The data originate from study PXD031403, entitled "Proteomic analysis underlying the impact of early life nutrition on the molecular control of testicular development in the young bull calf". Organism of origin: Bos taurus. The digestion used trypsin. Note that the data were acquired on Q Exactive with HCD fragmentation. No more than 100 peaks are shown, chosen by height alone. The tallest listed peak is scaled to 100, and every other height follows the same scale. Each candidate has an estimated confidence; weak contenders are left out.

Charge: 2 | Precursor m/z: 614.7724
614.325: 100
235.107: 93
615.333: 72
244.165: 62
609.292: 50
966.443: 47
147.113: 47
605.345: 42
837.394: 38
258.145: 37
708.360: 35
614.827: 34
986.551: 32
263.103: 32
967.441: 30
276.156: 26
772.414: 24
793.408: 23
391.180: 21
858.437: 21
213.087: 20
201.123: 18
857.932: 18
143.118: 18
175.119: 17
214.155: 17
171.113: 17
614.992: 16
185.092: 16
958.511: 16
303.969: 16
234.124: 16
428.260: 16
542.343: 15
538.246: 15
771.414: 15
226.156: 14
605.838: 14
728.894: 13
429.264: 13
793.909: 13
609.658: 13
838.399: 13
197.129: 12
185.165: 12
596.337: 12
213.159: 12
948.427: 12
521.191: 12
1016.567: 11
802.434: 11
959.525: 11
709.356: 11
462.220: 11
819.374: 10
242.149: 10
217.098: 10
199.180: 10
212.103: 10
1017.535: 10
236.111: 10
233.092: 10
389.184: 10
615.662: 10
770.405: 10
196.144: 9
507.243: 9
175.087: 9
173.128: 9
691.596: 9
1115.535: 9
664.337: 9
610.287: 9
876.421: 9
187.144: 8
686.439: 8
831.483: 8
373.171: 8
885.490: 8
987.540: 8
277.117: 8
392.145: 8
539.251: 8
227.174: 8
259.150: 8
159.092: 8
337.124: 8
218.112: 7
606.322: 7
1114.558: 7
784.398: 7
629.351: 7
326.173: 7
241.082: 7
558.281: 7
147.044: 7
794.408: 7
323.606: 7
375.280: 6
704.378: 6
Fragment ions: 147.11 is y1, 235.11 is a2, 236.11 is a2+i, 258.15 is y2-18, 259.15 is y2-18+i, 263.10 is b2, 276.16 is y2, 373.17 is y3-18, 391.18 is y3, 392.15 is b3, 521.19 is b4, 538.25 is y4, 539.25 is y4+i, 609.29 is y5, 708.36 is y6, 819.37 is y7-18, 837.39 is y7, 838.40 is y7+i, 948.43 is y8-18, 966.44 is y8, 967.44 is y8+i
Proposed peptides:
  N(deam)FEEVAFDEK (near certain)
Molecular formula: C55H77N11O21
Intensity explained: 32%
Bonds covered: 8 of 9
Protein: Protein disulfide-isomerase (P4HB, P05307)